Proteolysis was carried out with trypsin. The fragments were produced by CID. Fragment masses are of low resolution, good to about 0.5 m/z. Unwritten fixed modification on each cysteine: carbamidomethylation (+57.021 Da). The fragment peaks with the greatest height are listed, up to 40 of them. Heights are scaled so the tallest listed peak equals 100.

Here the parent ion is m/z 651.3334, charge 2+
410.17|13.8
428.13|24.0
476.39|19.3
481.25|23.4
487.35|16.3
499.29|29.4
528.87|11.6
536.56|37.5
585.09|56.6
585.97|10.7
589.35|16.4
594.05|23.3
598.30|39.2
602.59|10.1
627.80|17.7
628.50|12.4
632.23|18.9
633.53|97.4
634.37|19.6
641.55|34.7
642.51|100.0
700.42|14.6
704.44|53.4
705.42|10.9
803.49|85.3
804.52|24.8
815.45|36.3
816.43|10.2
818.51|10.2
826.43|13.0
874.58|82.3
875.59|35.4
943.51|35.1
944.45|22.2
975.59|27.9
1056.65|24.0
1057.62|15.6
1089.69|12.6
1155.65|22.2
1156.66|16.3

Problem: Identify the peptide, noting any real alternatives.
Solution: DPNTAVDISEIK
Conf.: high, 99%

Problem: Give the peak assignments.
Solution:
* 476.39 = y4
* 589.35 = y5
* 704.44 = y6
* 803.49 = y7
* 874.58 = y8
* 975.59 = y9
* 1089.69 = y10
* 594.05 = y11^2
* 428.13 = b4
* 499.29 = b5
* 598.30 = b6
* 826.43 = b8
* 1155.65 = b11
* 410.17 = b4-H2O
* 481.25 = b5-H2O
* 642.51 = p-H2O^2
* 705.42 = y6 iso1
* 804.52 = y7 iso1
* 875.59 = y8 iso1
* 1156.66 = b11 iso1

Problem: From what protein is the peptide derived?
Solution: Threonine synthase (thrC, P04990), residues 320 to 331.

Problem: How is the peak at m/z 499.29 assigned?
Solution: For m/z 499.29, the assignment is b5: the first 5 residues (DPNTA), charge 1+.

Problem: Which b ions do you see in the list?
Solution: b4, b5, b6, b8 and b11.